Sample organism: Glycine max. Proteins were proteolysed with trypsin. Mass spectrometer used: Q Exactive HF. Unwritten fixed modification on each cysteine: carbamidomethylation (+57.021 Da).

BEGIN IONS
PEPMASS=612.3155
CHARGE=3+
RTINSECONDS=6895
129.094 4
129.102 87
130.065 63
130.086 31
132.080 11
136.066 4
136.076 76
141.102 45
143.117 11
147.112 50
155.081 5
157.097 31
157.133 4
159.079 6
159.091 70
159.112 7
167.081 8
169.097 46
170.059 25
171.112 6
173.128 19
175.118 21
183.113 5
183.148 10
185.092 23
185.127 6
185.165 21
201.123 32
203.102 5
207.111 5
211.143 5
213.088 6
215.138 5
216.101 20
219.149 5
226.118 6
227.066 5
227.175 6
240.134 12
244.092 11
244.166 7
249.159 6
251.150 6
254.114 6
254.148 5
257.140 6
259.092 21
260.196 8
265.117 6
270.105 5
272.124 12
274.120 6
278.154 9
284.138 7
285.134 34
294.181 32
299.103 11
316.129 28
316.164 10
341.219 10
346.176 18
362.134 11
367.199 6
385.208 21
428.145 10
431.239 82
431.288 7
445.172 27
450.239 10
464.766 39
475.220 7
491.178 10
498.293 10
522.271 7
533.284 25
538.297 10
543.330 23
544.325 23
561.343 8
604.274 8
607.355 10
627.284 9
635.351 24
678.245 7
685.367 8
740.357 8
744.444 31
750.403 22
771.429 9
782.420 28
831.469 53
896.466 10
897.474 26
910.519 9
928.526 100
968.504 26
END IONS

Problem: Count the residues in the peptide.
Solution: Its length is 15 residues.

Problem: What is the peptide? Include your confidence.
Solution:
1) WEEYSLVPSSLIHFK	confident, 99%

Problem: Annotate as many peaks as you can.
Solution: y8 (928.526); y1-H2O (129.102); y3 (431.239); immonium Y (136.076); immonium W (159.091); y7 (831.469); y1 (147.112); y8(2+) (464.766); y2 (294.181); y1-NH3 (130.086); y6 (744.444); b2 (316.129); b3 (445.172); internal-PSSLIH (635.351); y4 (544.325); internal-PSSL (385.208); internal-PSS (272.124); internal-PSSLI (498.293); y8-H2O (910.519); internal-PSS-H2O (254.114)

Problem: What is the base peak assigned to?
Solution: m/z 928.526 represents y8, namely the last 8 residues (PSSLIHFK), charge 1+.

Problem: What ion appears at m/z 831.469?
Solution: That's y7 at m/z 831.469, in other words the last 7 residues (SSLIHFK), charge 1+.

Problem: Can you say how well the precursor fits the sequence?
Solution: The calculated m/z equals 612.3173; accordingly, the error equals -3.0 ppm.